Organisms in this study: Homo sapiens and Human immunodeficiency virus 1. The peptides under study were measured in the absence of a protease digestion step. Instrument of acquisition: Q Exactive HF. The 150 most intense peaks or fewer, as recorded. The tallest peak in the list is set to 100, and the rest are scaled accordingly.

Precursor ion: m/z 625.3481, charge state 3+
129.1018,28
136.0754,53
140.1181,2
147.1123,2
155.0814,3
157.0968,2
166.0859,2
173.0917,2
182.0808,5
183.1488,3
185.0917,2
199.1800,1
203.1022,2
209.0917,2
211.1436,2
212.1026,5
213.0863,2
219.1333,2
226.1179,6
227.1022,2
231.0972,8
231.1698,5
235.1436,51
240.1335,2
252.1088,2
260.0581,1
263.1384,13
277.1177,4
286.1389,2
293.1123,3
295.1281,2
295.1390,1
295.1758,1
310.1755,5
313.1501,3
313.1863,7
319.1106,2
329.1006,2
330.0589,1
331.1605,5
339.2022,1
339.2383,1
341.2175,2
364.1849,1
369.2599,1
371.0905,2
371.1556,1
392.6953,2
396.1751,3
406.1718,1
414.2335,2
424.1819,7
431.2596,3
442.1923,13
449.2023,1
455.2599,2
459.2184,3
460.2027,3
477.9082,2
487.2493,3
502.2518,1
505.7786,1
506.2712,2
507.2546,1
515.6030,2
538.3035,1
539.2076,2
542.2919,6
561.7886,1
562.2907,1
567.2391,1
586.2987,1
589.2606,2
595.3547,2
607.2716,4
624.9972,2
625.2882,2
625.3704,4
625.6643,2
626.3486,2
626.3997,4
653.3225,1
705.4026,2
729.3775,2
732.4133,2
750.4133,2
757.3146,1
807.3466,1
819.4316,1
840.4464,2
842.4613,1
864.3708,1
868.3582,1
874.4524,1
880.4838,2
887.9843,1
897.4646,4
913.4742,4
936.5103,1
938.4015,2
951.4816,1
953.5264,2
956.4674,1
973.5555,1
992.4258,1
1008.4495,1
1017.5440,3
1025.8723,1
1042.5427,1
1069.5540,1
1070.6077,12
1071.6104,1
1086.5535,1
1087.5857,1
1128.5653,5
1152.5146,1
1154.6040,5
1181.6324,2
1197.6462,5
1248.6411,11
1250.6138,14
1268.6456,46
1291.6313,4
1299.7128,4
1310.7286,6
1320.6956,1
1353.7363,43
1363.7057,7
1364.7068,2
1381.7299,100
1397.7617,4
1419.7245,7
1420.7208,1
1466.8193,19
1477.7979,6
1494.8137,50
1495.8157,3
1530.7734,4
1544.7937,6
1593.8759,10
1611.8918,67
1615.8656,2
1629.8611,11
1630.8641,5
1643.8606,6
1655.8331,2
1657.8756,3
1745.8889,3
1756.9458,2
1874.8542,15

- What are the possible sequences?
  VYPSKTQPLQHHNLLV, probability 0.99

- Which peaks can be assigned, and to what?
  m/z 136.0754: imm(Y)
m/z 231.1698: y2
m/z 235.1436: a2
m/z 263.1384: b2
m/z 295.1758: PSK-H2O internal
m/z 313.1863: PSK internal
m/z 339.2022: QPL internal
m/z 341.2175: NLL internal
m/z 414.2335: PSKT internal
m/z 455.2599: KTQP internal
m/z 502.2518: HHNL internal
m/z 542.2919: PSKTQ internal
m/z 595.3547: y5
m/z 705.4026: y12-H2O^2
m/z 732.4133: y6
m/z 887.9843: y15^2
m/z 973.5555: y8
m/z 1070.6077: y9
m/z 1071.6104: y9 13C
m/z 1181.6324: y10-NH3
m/z 1299.7128: y11
m/z 1530.7734: b13
m/z 1593.8759: y14-H2O
m/z 1611.8918: y14
m/z 1615.8656: a14
m/z 1643.8606: b14
m/z 1756.9458: b15

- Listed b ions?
  b2, b13, b14 and b15.

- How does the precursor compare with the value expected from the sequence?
  Error +0.8 ppm vs. calculated m/z 625.3476.